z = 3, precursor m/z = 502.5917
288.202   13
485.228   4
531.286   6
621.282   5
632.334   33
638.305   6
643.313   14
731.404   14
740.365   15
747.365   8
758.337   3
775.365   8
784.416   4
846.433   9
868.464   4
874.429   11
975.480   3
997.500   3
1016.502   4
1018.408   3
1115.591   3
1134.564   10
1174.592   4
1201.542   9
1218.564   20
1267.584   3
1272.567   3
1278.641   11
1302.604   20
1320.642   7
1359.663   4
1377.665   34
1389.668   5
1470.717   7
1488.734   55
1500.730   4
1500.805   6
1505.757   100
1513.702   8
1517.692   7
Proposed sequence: KGWHEHVTQDLR (prob. 99%)
Molecular formula: C66H100N22O19
Calculated monoisotopic mass: 1504.7535 Da
Precursor error: -0.2 ppm
Explained intensity: 63%
Backbone bonds with an ion: 9 of 11
Neutral mass: 1504.753 Da
Stretches of unproven order: Q9-D10, L11-R12
Identified fragments:
288.202   13 "y2+"
485.228   4 "none"
531.286   6 "y4+"
621.282   5 "b5-NH3+"
632.334   33 "y5+"
638.305   6 "b5+"
643.313   14 "none"
731.404   14 "y6+"
740.365   15 "none"
747.365   8 "a6+"
758.337   3 "b6-NH3+"
775.365   8 "b6+"
784.416   4 "none"
846.433   9 "a7+"
868.464   4 "y7+"
874.429   11 "b7+"
975.480   3 "b8+"
997.500   3 "y8+"
1016.502   4 "none"
1018.408   3 "none"
1115.591   3 "none"
1134.564   10 "y9+"
1174.592   4 "none"
1201.542   9 "b10-NH3+"
1218.564   20 "b10+"
1267.584   3 "none"
1272.567   3 "none"
1278.641   11 "none"
1302.604   20 "none"
1320.642   7 "y10+"
1359.663   4 "y11-H2O+"
1377.665   34 "y11+"
1389.668   5 "none"
1470.717   7 "none"
1488.734   55 "none"
1500.730   4 "none"
1500.805   6 "none"
1505.757   100 "precursor+"
1513.702   8 "none"
1517.692   7 "none"

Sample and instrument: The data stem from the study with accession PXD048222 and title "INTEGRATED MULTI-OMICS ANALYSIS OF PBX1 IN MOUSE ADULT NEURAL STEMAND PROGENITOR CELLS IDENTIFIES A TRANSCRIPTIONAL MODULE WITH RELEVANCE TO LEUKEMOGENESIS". Sample organism: Mus musculus. Protease used: trypsin. Analysis was carried out on timsTOF Pro 2. Note that fragments of known charge are reported as if singly charged.